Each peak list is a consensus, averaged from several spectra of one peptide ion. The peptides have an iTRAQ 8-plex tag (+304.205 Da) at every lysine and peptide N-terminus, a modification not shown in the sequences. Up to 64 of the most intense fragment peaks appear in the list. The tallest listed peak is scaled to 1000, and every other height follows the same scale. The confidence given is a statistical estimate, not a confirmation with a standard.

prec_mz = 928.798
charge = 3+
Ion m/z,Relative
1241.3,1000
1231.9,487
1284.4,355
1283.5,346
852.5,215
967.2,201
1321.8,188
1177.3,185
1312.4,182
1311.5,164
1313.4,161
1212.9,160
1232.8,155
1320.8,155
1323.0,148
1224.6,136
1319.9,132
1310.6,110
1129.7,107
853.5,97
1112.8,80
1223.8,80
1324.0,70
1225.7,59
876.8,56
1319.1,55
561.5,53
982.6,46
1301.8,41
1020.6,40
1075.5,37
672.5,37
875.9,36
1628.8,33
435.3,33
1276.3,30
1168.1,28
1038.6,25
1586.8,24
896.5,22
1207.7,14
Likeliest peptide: ETTEEGSGEKFEYQAEVSR
Confidence: very likely, 90%
Other possibilities: none
Elemental formula: C105[13C]14H186N30[15N]2O44; Bonds covered: 6 of 18; Protein match: Heat shock protein 90-5, chloroplastic (HSP90-5, Q9SIF2); Residues: 69-87; Protein's organism: Arabidopsis thaliana
Peaks accounted for:
ion	m/z
y_7	852.5
b_12++	967.2
b_16++	1212.9
b_9	1224.6
y_7 13C	853.5
b_14++	1112.8
b_9 13C	1225.7
y_5	561.5
b_7-H2O	1020.6
y_16++	1075.5
b_7	1038.6

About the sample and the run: Taxon: Arabidopsis thaliana. The fragments were produced by CID. MS2 resolution: low (0.5 m/z tolerance).